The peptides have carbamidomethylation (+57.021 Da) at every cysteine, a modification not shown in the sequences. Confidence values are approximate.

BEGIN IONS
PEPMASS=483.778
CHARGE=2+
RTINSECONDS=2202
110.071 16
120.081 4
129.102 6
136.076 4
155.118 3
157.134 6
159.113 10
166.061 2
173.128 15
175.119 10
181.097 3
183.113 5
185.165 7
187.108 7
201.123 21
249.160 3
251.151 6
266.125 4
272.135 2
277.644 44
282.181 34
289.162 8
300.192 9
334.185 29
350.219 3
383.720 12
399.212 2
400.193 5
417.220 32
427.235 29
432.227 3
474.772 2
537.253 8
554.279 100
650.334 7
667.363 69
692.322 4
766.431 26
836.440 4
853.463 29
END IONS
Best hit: LSVIHQNR
Confidence: secure
Modifications: none
Elemental formula: C41H71N15O12
Monoisotopic mass: 965.5407 Da
Matched intensity: 93%
Cleavages seen: 7 of 7
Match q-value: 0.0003
Neutral mass: 965.541 Da
Order taken from the database: none
Interpreted peaks: 110.071 = H immonium; 159.113 = internal-SV-CO; 173.128 = a2; 175.119 = y1; 183.113 = b2-H2O; 187.108 = internal-SV; 201.123 = b2; 251.151 = internal-IH; 266.125 = internal-HQ; 272.135 = y2-NH3; 277.644 = y4++; 282.181 = b3-H2O; 289.162 = y2; 300.192 = b3; 334.185 = y5++; 350.219 = internal-VIH; 383.720 = y6++; 399.212 = y3-H2O; 400.193 = y3-NH3; 417.220 = y3; 427.235 = y7++; 474.772 = precursor-H2O++; 537.253 = y4-NH3; 554.279 = y4; 650.334 = y5-NH3; 667.363 = y5; 766.431 = y6; 836.440 = y7-NH3; 853.463 = y7

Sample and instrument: The protease used was trypsin. Fragment spectra were generated by HCD and measured on Orbitrap Exploris 480.